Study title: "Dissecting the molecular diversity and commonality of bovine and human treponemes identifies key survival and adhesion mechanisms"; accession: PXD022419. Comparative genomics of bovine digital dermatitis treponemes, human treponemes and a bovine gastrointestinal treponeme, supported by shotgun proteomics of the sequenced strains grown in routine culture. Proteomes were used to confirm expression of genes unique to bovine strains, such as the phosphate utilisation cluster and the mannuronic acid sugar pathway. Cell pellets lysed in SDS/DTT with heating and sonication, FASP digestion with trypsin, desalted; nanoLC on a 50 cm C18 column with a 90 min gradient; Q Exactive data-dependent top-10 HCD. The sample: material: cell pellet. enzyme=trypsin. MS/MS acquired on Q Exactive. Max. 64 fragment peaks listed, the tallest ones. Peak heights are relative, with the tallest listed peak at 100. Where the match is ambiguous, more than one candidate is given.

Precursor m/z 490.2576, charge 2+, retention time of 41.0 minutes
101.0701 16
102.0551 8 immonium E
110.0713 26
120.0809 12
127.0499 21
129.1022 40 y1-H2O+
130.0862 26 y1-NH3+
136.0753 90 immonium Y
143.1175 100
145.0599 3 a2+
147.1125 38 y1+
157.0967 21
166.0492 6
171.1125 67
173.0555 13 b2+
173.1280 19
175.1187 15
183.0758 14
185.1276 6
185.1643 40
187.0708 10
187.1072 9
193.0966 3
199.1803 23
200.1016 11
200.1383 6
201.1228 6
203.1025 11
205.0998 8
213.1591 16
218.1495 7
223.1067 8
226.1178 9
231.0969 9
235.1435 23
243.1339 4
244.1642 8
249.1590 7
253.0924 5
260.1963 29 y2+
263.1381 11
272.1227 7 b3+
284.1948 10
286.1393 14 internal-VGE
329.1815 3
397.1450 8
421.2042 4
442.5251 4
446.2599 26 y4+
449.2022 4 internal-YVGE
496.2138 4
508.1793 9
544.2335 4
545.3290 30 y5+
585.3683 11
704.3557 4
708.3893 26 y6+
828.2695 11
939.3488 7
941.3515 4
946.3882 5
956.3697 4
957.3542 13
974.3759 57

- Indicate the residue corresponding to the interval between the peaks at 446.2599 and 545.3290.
  Peak-to-peak difference 99.0691; matches valine (V), residue mass 99.0684.

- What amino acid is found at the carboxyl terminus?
  That is lysine (K).

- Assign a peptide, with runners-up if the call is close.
  GDVYVGELK (99%)

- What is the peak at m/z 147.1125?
  The peak at m/z 147.1125 is y1+: the last residue (K), charge 1+.

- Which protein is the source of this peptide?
  Pyruvate, phosphate dikinase (HMPREF9195_01459, A0AA87NQM2, Treponema medium), residues 519 to 527.